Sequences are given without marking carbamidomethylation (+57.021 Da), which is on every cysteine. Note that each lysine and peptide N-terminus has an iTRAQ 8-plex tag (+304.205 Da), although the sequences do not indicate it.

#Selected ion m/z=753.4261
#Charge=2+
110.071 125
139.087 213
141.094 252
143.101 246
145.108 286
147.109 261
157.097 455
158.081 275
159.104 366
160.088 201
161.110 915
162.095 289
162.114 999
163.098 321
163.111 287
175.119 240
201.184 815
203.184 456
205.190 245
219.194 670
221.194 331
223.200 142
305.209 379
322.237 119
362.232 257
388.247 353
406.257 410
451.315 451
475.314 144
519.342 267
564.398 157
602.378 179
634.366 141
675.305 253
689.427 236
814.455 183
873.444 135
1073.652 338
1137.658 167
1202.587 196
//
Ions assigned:
b1 406.257
y1 451.315
b2 519.342
y2 564.398
b3-CH4SO 602.378
Candidate: TLM[+15.9949]M[+15.9949]EIK (prob. 90%)
Modifications: oxidation on M3 and oxidation on M4; Molecular formula: C51[13C]14H116N14[15N]2O19S2; Monoisotopic mass: 1504.8454 Da; Precursor mass error: -5.2 ppm; Matched intensity: 11%; Backbone bonds with an ion: 4 of 6; Source protein: Charged multivesicular body protein 2b (PTTT1_LOCUS31175, A0A8J9X4Z5); Location: 3-9; Precursor neutral mass: 1504.838 Da

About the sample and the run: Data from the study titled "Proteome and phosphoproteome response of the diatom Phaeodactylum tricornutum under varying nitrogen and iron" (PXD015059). The sample was obtained from Phaeodactylum tricornutum. Conditions of this sample: material: cells. Proteolysis: trypsin. Recorded on LTQ Orbitrap Velos.